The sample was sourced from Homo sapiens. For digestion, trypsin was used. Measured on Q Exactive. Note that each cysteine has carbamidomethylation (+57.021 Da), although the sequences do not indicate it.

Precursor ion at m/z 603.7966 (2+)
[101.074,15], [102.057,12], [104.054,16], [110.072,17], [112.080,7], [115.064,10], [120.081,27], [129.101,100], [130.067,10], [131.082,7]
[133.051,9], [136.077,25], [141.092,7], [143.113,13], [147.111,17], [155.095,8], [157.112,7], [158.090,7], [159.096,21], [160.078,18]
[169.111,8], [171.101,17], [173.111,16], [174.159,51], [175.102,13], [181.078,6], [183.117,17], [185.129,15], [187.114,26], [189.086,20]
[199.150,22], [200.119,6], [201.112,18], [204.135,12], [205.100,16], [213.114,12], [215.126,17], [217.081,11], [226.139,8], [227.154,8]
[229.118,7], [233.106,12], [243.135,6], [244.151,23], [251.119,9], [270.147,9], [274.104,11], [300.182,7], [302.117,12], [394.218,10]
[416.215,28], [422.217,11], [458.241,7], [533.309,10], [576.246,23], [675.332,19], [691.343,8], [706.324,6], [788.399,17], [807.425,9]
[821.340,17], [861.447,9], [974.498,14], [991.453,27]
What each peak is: 104.054: Imm-M, 129.101: y1-H2O, 147.111: y1, 204.135: y2, 205.100: a2, 302.117: b3-H2O, 416.215: y4, 576.246: y5, 788.399: y7, 974.498: y9
Candidate sequences:
#1 MTSVLVCPDGK - 0.99
Formula: C50H87N13O17S2; Theoretical neutral mass: 1205.5784 Da; Precursor error: +0.2 ppm; Intensity explained: 26%; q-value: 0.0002; Precursor neutral mass: 1205.579 Da; Termini: one end was not made by the enzyme; Residues the ladder does not order: M1-T2, S3-V4, L5-V6, P8-D9